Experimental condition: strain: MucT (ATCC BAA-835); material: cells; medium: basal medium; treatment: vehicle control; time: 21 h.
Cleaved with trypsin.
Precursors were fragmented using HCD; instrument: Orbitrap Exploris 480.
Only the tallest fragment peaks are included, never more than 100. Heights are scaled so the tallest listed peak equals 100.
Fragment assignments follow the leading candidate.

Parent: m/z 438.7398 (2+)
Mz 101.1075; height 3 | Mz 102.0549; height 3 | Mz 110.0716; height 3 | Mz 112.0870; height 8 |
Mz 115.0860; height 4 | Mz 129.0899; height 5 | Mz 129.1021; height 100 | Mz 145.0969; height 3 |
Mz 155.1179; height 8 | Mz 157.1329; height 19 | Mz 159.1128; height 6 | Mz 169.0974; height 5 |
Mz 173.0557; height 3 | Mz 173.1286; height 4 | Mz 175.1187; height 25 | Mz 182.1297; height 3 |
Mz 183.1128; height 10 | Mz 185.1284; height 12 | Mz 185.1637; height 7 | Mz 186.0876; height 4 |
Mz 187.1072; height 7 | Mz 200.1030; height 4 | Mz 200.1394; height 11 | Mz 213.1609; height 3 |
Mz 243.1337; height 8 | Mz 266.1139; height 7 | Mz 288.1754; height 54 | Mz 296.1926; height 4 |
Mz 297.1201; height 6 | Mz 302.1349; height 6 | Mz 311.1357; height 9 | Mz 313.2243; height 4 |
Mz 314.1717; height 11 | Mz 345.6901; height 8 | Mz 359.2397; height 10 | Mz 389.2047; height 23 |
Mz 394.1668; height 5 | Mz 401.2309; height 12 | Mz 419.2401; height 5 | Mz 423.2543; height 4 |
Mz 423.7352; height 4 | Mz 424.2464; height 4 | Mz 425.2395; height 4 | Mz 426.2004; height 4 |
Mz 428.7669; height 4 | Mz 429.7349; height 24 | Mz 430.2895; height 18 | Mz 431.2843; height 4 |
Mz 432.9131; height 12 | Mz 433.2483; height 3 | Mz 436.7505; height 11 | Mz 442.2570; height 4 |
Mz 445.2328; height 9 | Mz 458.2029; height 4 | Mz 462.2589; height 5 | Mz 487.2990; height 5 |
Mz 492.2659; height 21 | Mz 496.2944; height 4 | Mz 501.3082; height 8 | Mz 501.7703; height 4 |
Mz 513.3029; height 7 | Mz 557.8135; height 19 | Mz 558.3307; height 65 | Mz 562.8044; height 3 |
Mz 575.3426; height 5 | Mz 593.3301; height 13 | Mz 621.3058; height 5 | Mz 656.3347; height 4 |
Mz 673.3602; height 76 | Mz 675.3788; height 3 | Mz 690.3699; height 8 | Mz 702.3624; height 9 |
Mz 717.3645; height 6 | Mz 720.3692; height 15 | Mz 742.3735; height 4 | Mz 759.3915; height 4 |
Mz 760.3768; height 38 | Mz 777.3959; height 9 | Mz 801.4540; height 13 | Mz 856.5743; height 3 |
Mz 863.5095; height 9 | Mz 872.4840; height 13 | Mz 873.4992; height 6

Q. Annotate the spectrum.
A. {"112.0870": "immonium R-NH3", "159.1128": "a2", "169.0974": "b2-H2O", "175.1187": "y1", "187.1072": "b2", "288.1754": "y4^2+", "302.1349": "b3", "345.6901": "y5^2+", "389.2047": "y6^2+", "401.2309": "internal-IMR", "429.7349": "p-H2O^2+", "445.2328": "y3-NH3", "462.2589": "y3", "575.3426": "y4", "690.3699": "y5", "702.3624": "b6", "759.3915": "y6-H2O", "760.3768": "y6-NH3", "777.3959": "y6"}

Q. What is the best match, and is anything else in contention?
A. VSDIMRR (prob. 99%)
Likely co-fragmented peptide: KAIEAKDGAALRA/3 at m/z 438.59, with b2 200.1394, b3 313.2243, y3 359.2397, b5 513.3029, y6 558.3307, y7 673.3602, y8 801.4540